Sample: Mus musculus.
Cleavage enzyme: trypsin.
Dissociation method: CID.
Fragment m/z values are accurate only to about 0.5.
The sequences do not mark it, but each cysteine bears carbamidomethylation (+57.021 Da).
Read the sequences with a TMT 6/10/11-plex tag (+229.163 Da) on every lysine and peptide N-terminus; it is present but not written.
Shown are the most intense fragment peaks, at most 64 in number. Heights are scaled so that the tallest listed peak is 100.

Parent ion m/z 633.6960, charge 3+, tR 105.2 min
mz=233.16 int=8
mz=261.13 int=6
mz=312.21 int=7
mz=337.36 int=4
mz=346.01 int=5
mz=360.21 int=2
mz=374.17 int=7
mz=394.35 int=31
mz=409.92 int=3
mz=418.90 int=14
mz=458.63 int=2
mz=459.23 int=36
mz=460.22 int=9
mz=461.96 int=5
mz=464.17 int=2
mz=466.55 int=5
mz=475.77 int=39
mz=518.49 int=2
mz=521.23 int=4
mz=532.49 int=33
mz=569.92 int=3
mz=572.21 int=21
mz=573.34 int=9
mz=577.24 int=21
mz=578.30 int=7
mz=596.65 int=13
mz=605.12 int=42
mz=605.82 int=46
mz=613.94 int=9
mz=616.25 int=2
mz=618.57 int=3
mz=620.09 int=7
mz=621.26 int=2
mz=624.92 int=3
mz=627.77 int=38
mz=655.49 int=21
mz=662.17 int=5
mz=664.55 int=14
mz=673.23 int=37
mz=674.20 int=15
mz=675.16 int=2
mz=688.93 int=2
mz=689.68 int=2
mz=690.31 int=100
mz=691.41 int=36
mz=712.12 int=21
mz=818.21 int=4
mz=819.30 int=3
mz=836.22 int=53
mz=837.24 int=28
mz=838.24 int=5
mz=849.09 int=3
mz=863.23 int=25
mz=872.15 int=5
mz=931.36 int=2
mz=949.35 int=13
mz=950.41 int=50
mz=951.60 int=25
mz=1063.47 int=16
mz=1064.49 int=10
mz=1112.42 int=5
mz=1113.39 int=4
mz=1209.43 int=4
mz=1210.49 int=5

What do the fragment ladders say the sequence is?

The precursor has m/z 633.6960 and charge 3+, which gives a neutral mass of 1898.066 Da.

y series | from C-terminus | start H2O + H+ (19.018):
y? 459.23: +440.21 = a gap, not read here
y? 572.21: +112.98 = L/I
y? 673.23: +101.02 = T
y? 836.22: +162.99 = Y
y? 949.35: +113.13 = L/I
y? 1112.42: +163.07 = Y
y? 1209.43: +97.01 = P
Mass difference, last y ion to MH+: 689.64 = a gap, not read here

From the N-terminus, the b series, with one proton (1.007) as its origin:
b2 464.17: +463.16 = a gap that could be A + Y, or F + S, or H + P, or M(+15.99) + S, after taking off the terminal +229.16
b3 577.24: +113.07 = L/I
b4 690.31: +113.07 = L/I
b6 950.41: +260.10 = a gap that could be E + M, or F + L/I, or L/I + M(+15.99), or P + Y
b7 1063.47: +113.06 = L/I

Putting the steps together: [463.16 Da]LLPYLYTL[440.21 Da]. This is not a full sequence. L is written for L/I.

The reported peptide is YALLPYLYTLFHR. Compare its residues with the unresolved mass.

[+229.1629]-YA weighs 463.263, for the gap of 463.16.
FHR weighs 440.228, for the gap of 440.21.
The whole peptide comes to 1898.066 Da, against 1898.066 measured.

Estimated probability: 0.99
Annotation:
  394.35 b5²⁺
  418.90 y6²⁺
  459.23 y3
  460.22 y3+i
  464.17 b2
  475.77 b6²⁺
  532.49 b7²⁺
  572.21 y4
  573.34 y4+i
  577.24 b3
  578.30 b3+i
  596.65 y9-NH3²⁺ or y9-H2O²⁺
  605.82 y9²⁺
  613.94 b8²⁺
  627.77 precursor-H2O³⁺
  655.49 b9-H2O²⁺
  664.55 b9²⁺
  673.23 y5
  674.20 y5+i
  690.31 b4
  691.41 b4+i
  836.22 y6
  837.24 y6+i
  863.23 b12²⁺
  931.36 y7-H2O
  949.35 y7
  950.41 b6
  951.60 b6+i
  1063.47 b7
  1064.49 b7+i
  1112.42 y8
  1113.39 y8+i
  1209.43 y9